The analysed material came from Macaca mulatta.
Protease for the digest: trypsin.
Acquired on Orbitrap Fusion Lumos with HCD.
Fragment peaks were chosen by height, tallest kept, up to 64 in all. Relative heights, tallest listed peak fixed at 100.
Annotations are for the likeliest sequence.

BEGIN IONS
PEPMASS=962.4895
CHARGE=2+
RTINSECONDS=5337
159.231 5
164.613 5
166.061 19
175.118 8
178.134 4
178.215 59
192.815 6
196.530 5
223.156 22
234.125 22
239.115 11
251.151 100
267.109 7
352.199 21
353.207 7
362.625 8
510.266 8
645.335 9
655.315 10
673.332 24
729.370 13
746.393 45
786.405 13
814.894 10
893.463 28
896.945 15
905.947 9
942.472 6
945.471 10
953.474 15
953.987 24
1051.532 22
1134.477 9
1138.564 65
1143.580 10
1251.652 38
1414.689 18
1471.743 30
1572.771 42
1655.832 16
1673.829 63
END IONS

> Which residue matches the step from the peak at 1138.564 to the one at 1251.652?
The peaks are 113.088 apart, matching leucine or isoleucine (L/I) with residue mass 113.084.

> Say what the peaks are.
175.118 -> y1; 746.393 -> y7; 893.463 -> y8; 1051.532 -> y10; 1138.564 -> y11; 1251.652 -> y12; 1471.743 -> y14; 1572.771 -> y15; 1673.829 -> y16; 905.947 -> y17 2+; 251.151 -> b2; 352.199 -> b3; 510.266 -> b5; 673.332 -> b6; 786.405 -> b7; 729.370 -> y7-NH3; 1655.832 -> y16-H2O; 896.945 -> y17-H2O 2+; 655.315 -> b6-H2O; 942.472 -> b9-H2O; 223.156 -> a2; 645.335 -> a6; 953.474 -> prec-H2O 2+; 953.987 -> prec-NH3 2+; 239.115 -> internal-HT

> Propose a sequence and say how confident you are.
LHTTGYISSAFPFGAAQR
Estimated confidence: 0.99

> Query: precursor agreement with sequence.
The calculated m/z comes out at 962.4892, for an error of +0.3 ppm.

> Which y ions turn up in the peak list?
y1, y7, y8, y10, y11, y12, y14, y15, y16 and y17.

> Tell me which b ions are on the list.
b2, b3, b5, b6 and b7.

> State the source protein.
Amine oxidase (AOC3, A0A1D5RHN2), residues 499 to 516; it is shared, with other genes numbering 1.